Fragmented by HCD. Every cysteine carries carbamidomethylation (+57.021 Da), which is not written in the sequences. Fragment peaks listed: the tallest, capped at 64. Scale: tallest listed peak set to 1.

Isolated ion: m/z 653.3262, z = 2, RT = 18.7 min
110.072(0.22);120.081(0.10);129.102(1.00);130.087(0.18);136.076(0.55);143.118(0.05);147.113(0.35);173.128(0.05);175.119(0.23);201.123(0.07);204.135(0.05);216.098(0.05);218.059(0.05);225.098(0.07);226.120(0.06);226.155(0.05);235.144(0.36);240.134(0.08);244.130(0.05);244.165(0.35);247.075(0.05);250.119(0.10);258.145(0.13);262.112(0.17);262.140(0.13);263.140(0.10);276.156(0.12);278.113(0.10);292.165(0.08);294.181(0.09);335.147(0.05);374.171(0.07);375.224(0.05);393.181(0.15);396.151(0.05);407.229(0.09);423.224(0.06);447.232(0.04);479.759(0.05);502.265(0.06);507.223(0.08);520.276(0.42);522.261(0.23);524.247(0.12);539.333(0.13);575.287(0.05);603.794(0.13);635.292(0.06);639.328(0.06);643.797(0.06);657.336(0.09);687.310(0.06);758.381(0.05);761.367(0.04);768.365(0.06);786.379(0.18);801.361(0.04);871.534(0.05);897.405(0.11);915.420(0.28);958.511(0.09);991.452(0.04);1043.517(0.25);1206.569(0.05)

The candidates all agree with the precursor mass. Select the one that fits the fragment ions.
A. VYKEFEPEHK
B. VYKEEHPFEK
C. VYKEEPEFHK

Choice B, VYKEEHPFEK. Count the b and y ions that match: 10 for A, 12 for B and 10 for C.

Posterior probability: 99%
Interpreted peaks: y1-H2O at 129.102 | Y immonium at 136.076 | b4 at 520.276 | a2 at 235.144 | y1 at 147.113 | y7 at 915.420 | y8 at 1043.517 | y8(2+) at 522.261 | H immonium at 110.072 | y1-NH3 at 130.087 | b6 at 786.379 | y2-H2O at 258.145 | y9(2+) at 603.794 | internal KEEH at 524.247 | y2 at 276.156 | y7-H2O at 897.405 | b2 at 263.140 | F immonium at 120.081 | y5 at 657.336 | internal YK at 292.165 | internal PFE at 374.171 | y3 at 423.224 | b6-H2O at 768.365 | b4-H2O at 502.265 | y5-H2O at 639.328 | y9 at 1206.569 | internal EEH at 396.151 | a6 at 758.381